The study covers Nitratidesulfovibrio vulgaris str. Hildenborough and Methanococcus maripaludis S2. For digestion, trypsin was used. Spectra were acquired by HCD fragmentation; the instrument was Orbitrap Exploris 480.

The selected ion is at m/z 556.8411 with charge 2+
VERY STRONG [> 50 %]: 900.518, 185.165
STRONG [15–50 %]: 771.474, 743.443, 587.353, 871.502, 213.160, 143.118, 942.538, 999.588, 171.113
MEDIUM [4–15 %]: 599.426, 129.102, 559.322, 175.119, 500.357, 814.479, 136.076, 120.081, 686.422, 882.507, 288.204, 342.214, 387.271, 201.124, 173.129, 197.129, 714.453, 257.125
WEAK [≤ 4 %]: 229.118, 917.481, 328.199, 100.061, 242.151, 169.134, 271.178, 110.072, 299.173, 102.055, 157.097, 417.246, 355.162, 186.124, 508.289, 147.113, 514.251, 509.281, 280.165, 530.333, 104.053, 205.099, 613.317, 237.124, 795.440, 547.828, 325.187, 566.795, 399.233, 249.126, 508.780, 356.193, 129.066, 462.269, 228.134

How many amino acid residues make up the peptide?
Residues: 10.

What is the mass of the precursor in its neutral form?
Result 1111.668 Da; calc: (m/z − 1.00728) × 2.

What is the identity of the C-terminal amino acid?
Arginine, symbol R.

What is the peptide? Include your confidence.
IVEGDVIVIR (confidence 0.99)

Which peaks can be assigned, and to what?
175.119: y1, 288.204: y2, 387.271: y3, 500.357: y4, 599.426: y5, 714.453: y6, 771.474: y7, 900.518: y8, 999.588: y9, 213.160: b2, 514.251: b5, 613.317: b6, 271.178: y2-NH3, 882.507: y8-H2O, 185.165: a2, 547.828: p-H2O²⁺, 201.124: int VE-CO, 229.118: int VE, 102.055: imm E

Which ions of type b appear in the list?
b2, b5 and b6.

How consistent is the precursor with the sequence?
Error in ppm: +6.8 (calculated m/z 556.8373).

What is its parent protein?
Dihydroxy-acid dehydratase (ilvD, Q6M0F3, Methanococcus maripaludis), residues 419 to 428.